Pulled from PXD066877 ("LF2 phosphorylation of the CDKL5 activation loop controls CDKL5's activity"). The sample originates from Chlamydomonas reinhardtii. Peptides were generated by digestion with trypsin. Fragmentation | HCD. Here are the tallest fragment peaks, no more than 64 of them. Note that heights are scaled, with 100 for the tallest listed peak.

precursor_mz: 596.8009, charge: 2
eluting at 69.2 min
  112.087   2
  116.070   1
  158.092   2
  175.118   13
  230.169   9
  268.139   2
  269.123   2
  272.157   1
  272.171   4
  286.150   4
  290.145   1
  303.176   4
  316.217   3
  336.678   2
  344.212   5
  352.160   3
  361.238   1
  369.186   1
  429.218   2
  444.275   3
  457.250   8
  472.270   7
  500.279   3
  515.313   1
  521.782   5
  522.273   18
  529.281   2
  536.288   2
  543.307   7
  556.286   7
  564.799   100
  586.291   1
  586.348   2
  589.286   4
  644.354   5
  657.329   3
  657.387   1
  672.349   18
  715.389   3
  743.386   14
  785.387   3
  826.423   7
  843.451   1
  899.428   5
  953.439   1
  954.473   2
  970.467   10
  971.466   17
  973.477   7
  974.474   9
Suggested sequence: [TMT6plex]-NQAEAM[Oxidation]QR
Confidence: confident, 99%
Competing matches: n/a
Modified residues: a TMT 6/10/11-plex tag on the N-terminus and oxidation on M6 | Calculated monoisotopic mass: 1191.5869 Da | Precursor error: +0.3 ppm | Cleavages seen: 7 of 7 | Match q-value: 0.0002 | Protein: MIR domain-containing protein (CHLRE_16g665450v5, A0A2K3CTW4) | Taxon: Chlamydomonas reinhardtii | Precursor neutral mass: 1191.587 Da
Explained peaks:
112.087 Imm-R-NH3
158.092 y(1)-NH3
175.118 y(1)
230.169 cleaved tag
286.150 y(2)-NH3
303.176 y(2)
316.217 a(1)
344.212 b(1)
352.160 y(6)-H2O++
444.275 a(2)
457.250 y(4)-CH4SO
472.270 b(2)
515.313 a(3)
543.307 b(3)
564.799 precursor-CH4SO++
586.291 y(5)-CH4SO
644.354 a(4)
657.329 y(6)-CH4SO
672.349 b(4)
715.389 a(5)
743.386 b(5)
785.387 y(7)-CH4SO
826.423 b(6)-CH4SO